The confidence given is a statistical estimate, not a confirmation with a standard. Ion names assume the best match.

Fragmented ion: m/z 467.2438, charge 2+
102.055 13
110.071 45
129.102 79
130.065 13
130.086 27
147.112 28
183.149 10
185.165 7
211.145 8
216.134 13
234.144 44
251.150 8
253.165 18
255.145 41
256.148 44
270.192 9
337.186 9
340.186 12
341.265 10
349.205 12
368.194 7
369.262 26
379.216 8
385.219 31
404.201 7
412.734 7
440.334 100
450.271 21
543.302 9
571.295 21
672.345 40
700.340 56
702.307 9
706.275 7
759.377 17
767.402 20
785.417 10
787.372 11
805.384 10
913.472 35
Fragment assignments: 129.102 (y1-H2O), 700.340 (b5), 234.144 (y2), 672.345 (a5), 385.219 (b3), 147.112 (y1), 130.086 (y1-NH3), 571.295 (b4), 253.165 (b2-NH3), 759.377 (a6), 216.134 (y2-H2O), 102.055 (imm E), 787.372 (b6), 543.302 (a4), 270.192 (b2), 368.194 (b3-NH3)
ID: IRDWESK (near certain)
Modified residues: none
Molecular formula: C41H64N12O13
Matched intensity: 47%
Bonds covered: 5 of 6
Protein's organism: Bacillus subtilis
Termini: one end was not made by the enzyme
Order not shown by the fragments: I1-R2

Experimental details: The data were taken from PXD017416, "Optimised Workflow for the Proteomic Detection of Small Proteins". The sample was sourced from Bacillus subtilis subsp. subtilis str. 168. Experimental condition: strain: 168 trp+; material: cells (intracellular proteins); extract: Lys-C digest; method: Q Exactive, HCD. Fragmentation was done with HCD.